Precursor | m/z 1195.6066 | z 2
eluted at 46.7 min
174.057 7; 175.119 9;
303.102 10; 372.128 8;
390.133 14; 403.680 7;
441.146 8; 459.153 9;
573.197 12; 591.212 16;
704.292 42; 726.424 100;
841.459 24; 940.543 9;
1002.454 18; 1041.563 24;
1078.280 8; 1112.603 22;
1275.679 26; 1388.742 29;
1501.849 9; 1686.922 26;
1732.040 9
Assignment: (+42.01)-MESSNIGQILYATVDPNINIR (99%)
PTMs: acetylation on the N-terminus
Molecular formula: C103H168N28O35S
Calculated mass: 2389.1948 Da
Share of listed intensity explained: 91%
Cleavages seen: 13 of 20
Observed mass: 2389.199 Da
Order not shown by the fragments: S4-N5, G7-Q8, T13-V14, P16-I20
Peaks accounted for: 174.057 [b1]; 175.119 [y1]; 303.102 [b2]; 372.128 [b3-18]; 390.133 [b3]; 459.153 [b4-18]; 573.197 [b5-18]; 591.212 [b5]; 704.292 [b6]; 726.424 [y6]; 841.459 [y7]; 1002.454 [b9]; 1041.563 [y9]; 1112.603 [y10]; 1275.679 [y11]; 1388.742 [y12]; 1501.849 [y13]; 1686.922 [y15]

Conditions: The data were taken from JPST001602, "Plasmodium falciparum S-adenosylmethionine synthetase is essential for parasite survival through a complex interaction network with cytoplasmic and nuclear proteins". The sample: organism: Plasmodium falciparum; strain: NF54; extract: streptavidin pull-down of biotinylated proteins; method: nanoLC-MS/MS Orbitrap Exploris 480 DDA positive mode. For digestion, trypsin was used. Fragmentation: HCD.